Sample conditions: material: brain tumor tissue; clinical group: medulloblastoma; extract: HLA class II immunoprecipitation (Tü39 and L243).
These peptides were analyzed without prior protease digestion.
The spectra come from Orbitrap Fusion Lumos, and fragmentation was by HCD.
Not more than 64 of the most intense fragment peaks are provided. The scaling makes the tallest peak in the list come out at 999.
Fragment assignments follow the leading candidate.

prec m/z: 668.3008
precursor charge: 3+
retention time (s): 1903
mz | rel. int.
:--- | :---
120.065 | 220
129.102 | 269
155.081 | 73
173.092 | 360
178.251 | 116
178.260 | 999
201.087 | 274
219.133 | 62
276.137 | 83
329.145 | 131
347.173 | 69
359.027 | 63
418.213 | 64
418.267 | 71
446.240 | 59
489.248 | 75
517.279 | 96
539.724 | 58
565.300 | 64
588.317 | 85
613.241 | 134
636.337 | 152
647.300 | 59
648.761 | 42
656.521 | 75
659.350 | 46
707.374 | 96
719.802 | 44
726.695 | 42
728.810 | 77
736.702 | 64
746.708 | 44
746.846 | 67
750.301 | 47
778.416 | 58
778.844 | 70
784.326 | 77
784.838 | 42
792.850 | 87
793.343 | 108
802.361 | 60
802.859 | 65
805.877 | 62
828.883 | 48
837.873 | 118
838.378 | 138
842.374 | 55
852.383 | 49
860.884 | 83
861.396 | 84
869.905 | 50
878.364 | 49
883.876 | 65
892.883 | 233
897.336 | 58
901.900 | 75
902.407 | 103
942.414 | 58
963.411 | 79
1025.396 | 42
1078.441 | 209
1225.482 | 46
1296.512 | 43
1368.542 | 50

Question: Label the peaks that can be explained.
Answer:
y1	120.065
y2	219.133
y4	418.267
y7	707.374
y8	778.416
y14++	802.361
y15++	837.873
y16++	901.900
b2	201.087
b3	329.145
b8	963.411
b9	1078.441
b9++	539.724
b10	1225.482
b10++	613.241
b11	1296.512
b11++	648.761
b16++	892.883
b17++	942.414
y14-H2O++	793.343
y15-CH4SO++	805.877
y16-CH4SO++	869.905
b16-H2O++	883.876
a2	173.092
internal SAMK	418.213
y14++ isotope	802.859
y15++ isotope	838.378
y16++ isotope	902.407

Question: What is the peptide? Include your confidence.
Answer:
* AEQAERYDDM[Oxidation]ASAMKAVT	near certain

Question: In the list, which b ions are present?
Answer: b2, b3, b8, b9, b10, b11, b16 and b17.

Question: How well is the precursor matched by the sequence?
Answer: Theoretical m/z = 668.2997, thus error = +1.7 ppm.

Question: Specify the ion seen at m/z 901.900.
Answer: At m/z 901.900: y16++, corresponding to the last 16 residues (QAERYDDMASAMKAVT), charge 2+.

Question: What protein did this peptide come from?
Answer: 14-3-3 protein eta (YWHAH, Q04917), residues 14 to 31.